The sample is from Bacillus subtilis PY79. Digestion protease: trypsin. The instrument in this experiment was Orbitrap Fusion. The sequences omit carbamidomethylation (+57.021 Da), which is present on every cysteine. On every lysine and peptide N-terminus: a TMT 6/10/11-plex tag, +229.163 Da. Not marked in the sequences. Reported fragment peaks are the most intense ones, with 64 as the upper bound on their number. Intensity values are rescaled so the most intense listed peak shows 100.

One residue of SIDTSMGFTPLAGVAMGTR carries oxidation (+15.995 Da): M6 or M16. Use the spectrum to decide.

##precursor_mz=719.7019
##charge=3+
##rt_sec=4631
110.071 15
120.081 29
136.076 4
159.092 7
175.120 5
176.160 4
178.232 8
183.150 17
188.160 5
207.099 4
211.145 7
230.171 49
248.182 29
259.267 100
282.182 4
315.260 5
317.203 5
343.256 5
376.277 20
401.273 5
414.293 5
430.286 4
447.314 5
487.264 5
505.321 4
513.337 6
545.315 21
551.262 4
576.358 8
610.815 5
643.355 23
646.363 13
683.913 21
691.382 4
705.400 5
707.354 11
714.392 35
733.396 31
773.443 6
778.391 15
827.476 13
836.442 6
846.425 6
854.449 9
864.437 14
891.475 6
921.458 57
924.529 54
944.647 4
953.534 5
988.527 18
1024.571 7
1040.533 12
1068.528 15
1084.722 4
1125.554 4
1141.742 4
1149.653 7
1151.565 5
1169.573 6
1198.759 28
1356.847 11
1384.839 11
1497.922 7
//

Result: site M16, SIDTSMGFTPLAGVAM[+15.9949]GTR. For y8 at 778.391, b7 at 921.458 and y10 at 988.527, M16 gives a match and placement on M6 gives none.

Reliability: very strong, 99%
Annotated peaks: 175.120 y1, 551.262 y5, 707.354 y7, 778.391 y8, 891.475 y9, 988.527 y10, 317.203 b1, 430.286 b2, 545.315 b3, 646.363 b4, 733.396 b5, 864.437 b6, 921.458 b7, 1068.528 b8, 1169.573 b9, 487.264 y5-CH4SO, 643.355 y7-CH4SO, 714.392 y8-CH4SO, 827.476 y9-CH4SO, 924.529 y10-CH4SO, 846.425 b6-H2O, 1151.565 b9-H2O, 705.400 a5, 836.442 a6, 1040.533 a8, 282.182 internal-PLA, 120.081 F immonium, 230.171 whole tag